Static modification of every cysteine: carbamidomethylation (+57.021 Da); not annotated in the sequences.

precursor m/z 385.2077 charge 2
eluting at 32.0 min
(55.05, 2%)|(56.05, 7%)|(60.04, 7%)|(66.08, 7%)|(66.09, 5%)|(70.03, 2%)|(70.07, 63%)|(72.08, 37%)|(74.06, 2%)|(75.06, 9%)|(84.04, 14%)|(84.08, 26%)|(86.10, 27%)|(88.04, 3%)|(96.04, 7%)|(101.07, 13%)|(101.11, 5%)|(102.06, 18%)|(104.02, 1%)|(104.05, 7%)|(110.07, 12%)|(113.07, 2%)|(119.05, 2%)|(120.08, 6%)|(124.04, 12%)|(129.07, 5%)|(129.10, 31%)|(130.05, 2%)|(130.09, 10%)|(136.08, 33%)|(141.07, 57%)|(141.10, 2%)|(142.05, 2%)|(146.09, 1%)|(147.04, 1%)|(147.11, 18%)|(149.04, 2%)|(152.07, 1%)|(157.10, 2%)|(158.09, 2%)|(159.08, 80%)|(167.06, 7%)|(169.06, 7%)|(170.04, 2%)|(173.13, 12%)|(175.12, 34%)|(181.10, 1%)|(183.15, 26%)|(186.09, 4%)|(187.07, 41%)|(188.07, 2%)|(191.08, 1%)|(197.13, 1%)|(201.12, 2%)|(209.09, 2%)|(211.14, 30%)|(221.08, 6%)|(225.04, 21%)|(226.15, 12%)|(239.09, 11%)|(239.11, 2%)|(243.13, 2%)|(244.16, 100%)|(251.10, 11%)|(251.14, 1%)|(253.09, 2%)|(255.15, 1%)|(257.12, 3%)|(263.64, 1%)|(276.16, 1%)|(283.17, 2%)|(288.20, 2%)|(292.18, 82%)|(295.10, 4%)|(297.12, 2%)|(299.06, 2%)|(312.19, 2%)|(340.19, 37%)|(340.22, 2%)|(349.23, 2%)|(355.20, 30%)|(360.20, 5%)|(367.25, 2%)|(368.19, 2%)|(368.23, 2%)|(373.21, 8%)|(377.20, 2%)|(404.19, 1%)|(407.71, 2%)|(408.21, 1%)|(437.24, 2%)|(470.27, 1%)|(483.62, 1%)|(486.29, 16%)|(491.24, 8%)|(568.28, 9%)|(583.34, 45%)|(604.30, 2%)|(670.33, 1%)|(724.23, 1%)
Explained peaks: y1+ +K (147.11) | y3+ +PE (373.21) | y4+ +I (486.29) | y5+ +P (583.34) | y5++ (292.18) | b2+ +DA (187.07) | y1-H2O+ (129.10) | y1-NH3+ (130.09) | y3-H2O+ (355.20) | y5-H2O++ (283.17) | b2-H2O+ (169.06) | a1+ (88.04) | a2+ (159.08) | IPE internal (340.19) | PIPE internal (437.24) | Imm-P (70.07) | Imm-E-H2O (84.04) | Imm-K-NH3 (84.08) | Imm-L/I (86.10) | Imm-K (101.11) | Imm-E (102.06)
Best candidate: DAPIPEK 75%
Observed mass: 768.401 Da

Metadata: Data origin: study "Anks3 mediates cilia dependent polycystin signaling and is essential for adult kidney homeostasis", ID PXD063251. Organism of origin: Mus musculus. Recorded for this sample: strain: Pkd1 flox/flox; Pax8rtTA; TetOCre; material: primary kidney cell culture; extract: anti-Anks3 immunoprecipitate, 75 kDa gel band. The peptides come from proteins digested with trypsin. The mass spectrometer used for acquisition was Q Exactive Plus.